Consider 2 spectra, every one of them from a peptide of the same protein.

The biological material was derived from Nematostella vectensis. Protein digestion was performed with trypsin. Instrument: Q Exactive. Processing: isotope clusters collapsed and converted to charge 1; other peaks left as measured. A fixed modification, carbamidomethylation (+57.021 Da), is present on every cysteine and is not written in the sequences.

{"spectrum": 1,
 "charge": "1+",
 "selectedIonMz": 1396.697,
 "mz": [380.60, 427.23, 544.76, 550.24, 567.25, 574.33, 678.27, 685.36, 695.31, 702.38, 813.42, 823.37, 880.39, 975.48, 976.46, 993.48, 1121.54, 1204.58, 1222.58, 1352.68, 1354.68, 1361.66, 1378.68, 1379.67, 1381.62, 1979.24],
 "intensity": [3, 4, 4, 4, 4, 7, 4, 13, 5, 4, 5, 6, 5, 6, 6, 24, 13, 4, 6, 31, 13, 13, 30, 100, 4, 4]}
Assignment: GFAQYQQGIQTR
Probability correct: 0.99
Annotation: {"parent-NH3": 1379.67, "parent-H2O": 1378.68, "b9": 993.48, "b10": 1121.54, "y6-NH3": 685.36, "y5": 574.33, "b7": 823.37, "b11": 1222.58, "y7-NH3": 813.42, "b8": 880.39, "b6": 695.31, "b5": 567.25, "y6": 702.38}

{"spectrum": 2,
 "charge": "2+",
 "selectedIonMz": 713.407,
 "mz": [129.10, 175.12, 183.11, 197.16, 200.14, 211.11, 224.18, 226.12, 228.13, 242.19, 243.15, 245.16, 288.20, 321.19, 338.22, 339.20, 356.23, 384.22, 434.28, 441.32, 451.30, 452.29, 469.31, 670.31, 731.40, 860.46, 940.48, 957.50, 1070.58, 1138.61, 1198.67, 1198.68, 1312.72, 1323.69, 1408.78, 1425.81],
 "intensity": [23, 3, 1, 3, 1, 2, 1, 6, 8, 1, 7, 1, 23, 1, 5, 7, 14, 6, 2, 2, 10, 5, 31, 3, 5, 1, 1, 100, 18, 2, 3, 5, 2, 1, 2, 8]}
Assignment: INKLPESLQDIR
Probability correct: 0.99
Annotation: {"y8": 957.50, "b4": 469.31, "y2": 288.20, "y9": 1070.58, "b3": 356.23, "b4-H2O": 451.30, "parent": 1425.81, "b2": 228.13, "internal NK": 243.15, "b3-NH3": 339.20, "y10": 1198.68, "b3-H2O": 338.22, "y6": 731.40, "y1": 175.12, "internal PESLQD": 670.31, "b10": 1138.61, "a4": 441.32, "y11": 1312.72, "b2-NH3": 211.11, "y8-NH3": 940.48, "internal KL": 242.19, "a2": 200.14}

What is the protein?
Vitellogenin (NEMVEDRAFT_v1g205229, A7S177).

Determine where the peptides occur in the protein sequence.
GFAQYQQGIQTR (371-382), INKLPESLQDIR (1302-1313).

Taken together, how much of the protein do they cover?
They cover 24 of 1488 residues (2%).